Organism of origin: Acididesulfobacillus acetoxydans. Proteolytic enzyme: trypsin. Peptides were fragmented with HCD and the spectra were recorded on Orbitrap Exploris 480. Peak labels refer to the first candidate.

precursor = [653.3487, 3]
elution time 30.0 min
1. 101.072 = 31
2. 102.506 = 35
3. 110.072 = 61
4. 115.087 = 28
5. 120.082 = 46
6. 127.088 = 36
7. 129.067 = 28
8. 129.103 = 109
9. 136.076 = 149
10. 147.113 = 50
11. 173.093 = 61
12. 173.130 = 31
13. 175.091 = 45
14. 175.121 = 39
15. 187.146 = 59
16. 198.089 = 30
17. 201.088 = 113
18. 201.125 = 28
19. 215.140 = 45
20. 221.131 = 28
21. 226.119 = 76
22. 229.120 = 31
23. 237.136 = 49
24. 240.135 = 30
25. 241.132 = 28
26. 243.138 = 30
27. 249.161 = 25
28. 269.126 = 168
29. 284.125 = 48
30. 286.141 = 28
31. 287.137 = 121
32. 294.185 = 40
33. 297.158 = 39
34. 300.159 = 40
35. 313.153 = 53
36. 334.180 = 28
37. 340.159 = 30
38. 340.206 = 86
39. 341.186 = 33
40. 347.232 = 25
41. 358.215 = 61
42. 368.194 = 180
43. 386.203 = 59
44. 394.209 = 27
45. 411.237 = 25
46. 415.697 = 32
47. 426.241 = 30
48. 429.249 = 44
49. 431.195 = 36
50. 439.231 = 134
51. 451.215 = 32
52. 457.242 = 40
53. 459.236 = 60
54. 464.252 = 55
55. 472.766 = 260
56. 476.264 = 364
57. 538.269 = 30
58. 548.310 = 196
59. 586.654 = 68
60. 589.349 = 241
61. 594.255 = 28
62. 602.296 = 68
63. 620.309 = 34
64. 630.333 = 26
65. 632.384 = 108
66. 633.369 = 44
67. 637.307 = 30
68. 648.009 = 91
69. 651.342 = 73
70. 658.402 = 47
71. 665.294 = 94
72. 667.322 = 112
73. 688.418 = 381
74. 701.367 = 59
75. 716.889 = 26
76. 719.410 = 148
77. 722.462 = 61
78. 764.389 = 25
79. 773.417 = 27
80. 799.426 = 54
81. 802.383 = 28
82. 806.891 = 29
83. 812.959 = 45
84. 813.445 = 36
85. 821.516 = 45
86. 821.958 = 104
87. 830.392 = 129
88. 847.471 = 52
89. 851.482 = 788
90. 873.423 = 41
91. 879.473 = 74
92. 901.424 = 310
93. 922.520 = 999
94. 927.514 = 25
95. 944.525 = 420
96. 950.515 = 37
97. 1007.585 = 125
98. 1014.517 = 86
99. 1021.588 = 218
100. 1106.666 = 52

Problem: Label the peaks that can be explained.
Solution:
  101.072 immonium Q
  110.072 immonium H
  120.082 immonium F
  129.103 y1-H2O
  136.076 immonium Y
  147.113 y1
  237.136 b2
  284.125 internal PGE
  294.185 y2
  313.153 internal PQS
  415.697 b7++
  431.195 internal PGEF
  451.215 b8++
  464.252 y8-NH3++
  472.766 y8++
  594.255 internal PGEFY
  620.309 b11++
  632.384 y5
  665.294 internal PGEFYA
  667.322 b6
  719.410 y6
  830.392 b7
  847.471 y7
  901.424 b8
  944.525 y8
  1014.517 b9

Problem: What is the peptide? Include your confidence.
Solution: VHPGEFYALPQSPQIFK
Chance of being right: 99%
Competing matches: none
Looks chimeric with: AEVGEVYLVVTK (2+, m/z 653.87): b2 201.088, b3 300.159, y3 347.232, y7 821.516, y9 1007.585